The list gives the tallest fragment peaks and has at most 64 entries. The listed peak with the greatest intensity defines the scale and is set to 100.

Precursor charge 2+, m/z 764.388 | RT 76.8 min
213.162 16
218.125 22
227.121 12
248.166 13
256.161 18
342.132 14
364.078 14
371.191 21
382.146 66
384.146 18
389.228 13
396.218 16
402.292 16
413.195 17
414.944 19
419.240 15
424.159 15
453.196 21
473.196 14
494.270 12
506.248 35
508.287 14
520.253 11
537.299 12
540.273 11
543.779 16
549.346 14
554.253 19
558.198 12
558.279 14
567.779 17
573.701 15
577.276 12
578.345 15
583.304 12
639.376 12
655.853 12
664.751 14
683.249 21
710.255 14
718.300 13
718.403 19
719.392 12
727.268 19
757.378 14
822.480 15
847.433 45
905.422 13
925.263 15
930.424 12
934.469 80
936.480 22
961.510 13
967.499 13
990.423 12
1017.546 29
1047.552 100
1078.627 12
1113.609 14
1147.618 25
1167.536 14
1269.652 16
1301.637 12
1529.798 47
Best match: SMYVLSELVETEK (confident)
Cleavages seen: 6 of 12 | Protein: Rho guanine nucleotide exchange factor 25 (ARHGEF25, Q86VW2) | Protein positions: 161-173 | Taxon: Homo sapiens | Measured neutral mass: 1526.761 Da | Residues whose order the peaks leave open: S1-Y3, L8-V9, E10-K13
Peak annotations:
213.162 16 ?
218.125 22 ?
227.121 12 ?
248.166 13 ?
256.161 18 ?
342.132 14 ?
364.078 14 ?
371.191 21 ?
382.146 66 b3
384.146 18 ?
389.228 13 ?
396.218 16 ?
402.292 16 ?
413.195 17 ?
414.944 19 ?
419.240 15 ?
424.159 15 ?
453.196 21 ?
473.196 14 ?
494.270 12 ?
506.248 35 y4
508.287 14 ?
520.253 11 ?
537.299 12 ?
540.273 11 ?
543.779 16 ?
549.346 14 ?
554.253 19 ?
558.198 12 ?
558.279 14 ?
567.779 17 ?
573.701 15 ?
577.276 12 ?
578.345 15 ?
583.304 12 ?
639.376 12 ?
655.853 12 ?
664.751 14 ?
683.249 21 ?
710.255 14 ?
718.300 13 ?
718.403 19 y6
719.392 12 ?
727.268 19 ?
757.378 14 ?
822.480 15 ?
847.433 45 y7
905.422 13 ?
925.263 15 ?
930.424 12 ?
934.469 80 y8
936.480 22 ?
961.510 13 ?
967.499 13 ?
990.423 12 ?
1017.546 29 ?
1047.552 100 y9
1078.627 12 ?
1113.609 14 ?
1147.618 25 ?
1167.536 14 ?
1269.652 16 ?
1301.637 12 ?
1529.798 47 ?

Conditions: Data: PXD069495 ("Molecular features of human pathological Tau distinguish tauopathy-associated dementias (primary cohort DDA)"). Organism(s): Homo sapiens. Experimental condition: material: cerebral cortex; clinical group: chronic traumatic encephalopathy; extract: sarkosyl-insoluble fraction. The digesting enzyme was trypsin. Instrument of acquisition: timsTOF Pro.